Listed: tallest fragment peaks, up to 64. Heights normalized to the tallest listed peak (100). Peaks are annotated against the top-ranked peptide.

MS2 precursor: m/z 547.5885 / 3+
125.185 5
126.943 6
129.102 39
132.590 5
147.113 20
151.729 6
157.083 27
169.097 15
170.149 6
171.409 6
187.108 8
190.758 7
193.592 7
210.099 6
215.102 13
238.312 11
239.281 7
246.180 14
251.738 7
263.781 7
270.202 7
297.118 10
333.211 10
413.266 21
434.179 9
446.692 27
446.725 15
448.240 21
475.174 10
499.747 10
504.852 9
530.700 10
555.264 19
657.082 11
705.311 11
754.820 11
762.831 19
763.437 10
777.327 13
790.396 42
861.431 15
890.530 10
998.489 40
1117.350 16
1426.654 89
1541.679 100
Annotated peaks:
* 147.113 = y1 +K
* 246.180 = y2 +V
* 333.211 = y3 +S
* 448.240 = y4 +D
* 790.396 = y7 +NLD
* 861.431 = y8 +A
* 998.489 = y9 +H
* 499.747 = y9^2+
* 1426.654 = y13
* 1541.679 = y14 +D
* 215.102 = b2 +VD
* 129.102 = y1-H2O
* 555.264 = y10-NH3^2+
* 705.311 = y13-NH3^2+
* 762.831 = y14-NH3^2+
* 187.108 = a2
ID: VDNADQHANLDDSVK, probability 0.99
Molecular formula: C66H105N21O28 | Monoisotopic mass: 1639.7438 Da | Mass error: -0.1 ppm | Intensity explained: 60% | Bond coverage: 9 of 14 | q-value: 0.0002 | Observed mass: 1639.744 Da | Stretches of unproven order: N3-Q6, N9-D11

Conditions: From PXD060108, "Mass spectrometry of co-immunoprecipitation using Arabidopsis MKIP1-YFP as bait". Material from Arabidopsis thaliana was analysed. Recorded for this sample: strain: Col-0; extract: anti-YFP co-immunoprecipitate. Protein cleavage by trypsin. MS instrument: Q Exactive. Fragments with a clear isotope pattern were recalculated as singly charged ions.